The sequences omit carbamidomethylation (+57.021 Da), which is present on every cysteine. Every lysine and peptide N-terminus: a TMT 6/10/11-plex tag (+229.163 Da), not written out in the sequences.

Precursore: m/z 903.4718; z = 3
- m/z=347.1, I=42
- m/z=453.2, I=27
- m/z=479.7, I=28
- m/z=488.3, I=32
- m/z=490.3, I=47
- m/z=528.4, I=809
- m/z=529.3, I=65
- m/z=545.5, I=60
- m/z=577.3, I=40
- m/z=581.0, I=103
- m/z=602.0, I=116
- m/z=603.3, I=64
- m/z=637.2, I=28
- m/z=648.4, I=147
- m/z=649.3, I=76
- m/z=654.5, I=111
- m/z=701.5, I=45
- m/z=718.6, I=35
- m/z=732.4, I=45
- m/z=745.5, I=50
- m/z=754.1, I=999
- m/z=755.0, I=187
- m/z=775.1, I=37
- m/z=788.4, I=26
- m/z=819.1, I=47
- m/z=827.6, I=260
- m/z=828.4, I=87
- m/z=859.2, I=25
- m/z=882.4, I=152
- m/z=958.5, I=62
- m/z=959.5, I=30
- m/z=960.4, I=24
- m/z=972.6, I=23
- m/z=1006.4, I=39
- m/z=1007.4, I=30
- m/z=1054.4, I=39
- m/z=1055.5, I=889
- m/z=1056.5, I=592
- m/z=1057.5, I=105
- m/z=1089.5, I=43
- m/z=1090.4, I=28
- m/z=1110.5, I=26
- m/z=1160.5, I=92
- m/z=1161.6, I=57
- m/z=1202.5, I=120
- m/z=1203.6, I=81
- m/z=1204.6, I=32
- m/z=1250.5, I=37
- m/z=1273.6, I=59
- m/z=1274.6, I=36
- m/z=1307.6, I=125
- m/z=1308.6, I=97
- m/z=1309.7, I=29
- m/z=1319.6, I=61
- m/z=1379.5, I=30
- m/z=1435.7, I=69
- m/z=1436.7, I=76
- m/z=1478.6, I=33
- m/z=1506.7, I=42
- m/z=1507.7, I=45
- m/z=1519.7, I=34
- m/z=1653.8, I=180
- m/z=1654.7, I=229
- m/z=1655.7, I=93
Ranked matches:
* TVFAPTNEAFQAM[Oxidation]PPEELNK (confidence 99%)
Formula: C116[13C]8H192N26[15N]2O37S
Calculated mass: 2707.3933 Da
Error: +0.1 ppm
Intensity explained: 78%
Bond coverage: 11 of 19
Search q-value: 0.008
Protein's organism: Mus musculus
Peptide ends: one end was not made by the enzyme
Order taken from the database: T1-F3, P5-E8, P15-E16, E17-L18, N19-K20
Peaks accounted for:
y2: 490.3
y7²⁺: 528.4
b3: 577.3
b9²⁺: 581.0
y8²⁺: 602.0
b4: 648.4
b4 iso1: 649.3
b10²⁺: 654.5
y10²⁺: 701.5
y4: 732.4
b12²⁺: 754.1
y11²⁺: 775.1
b13²⁺: 827.6
y6: 958.5
y6 iso1: 959.5
y7: 1055.5
y7 iso1: 1056.5
b8: 1089.5
b8 iso1: 1090.4
b9: 1160.5
b9 iso1: 1161.6
y8: 1202.5
y8 iso1: 1203.6
y9: 1273.6
y9 iso1: 1274.6
b10: 1307.6
b10 iso1: 1308.6
b11: 1435.7
b11 iso1: 1436.7
b12: 1506.7
b12 iso1: 1507.7
b13: 1653.8
b13 iso1: 1654.7

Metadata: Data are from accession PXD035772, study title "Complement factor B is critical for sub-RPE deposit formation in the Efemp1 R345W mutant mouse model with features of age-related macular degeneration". The sample was taken from Mus musculus. The proteins had been digested by trypsin. MS instrument: Orbitrap Fusion Lumos | fragmentation: CID. Fragment tolerance: 0.5 m/z.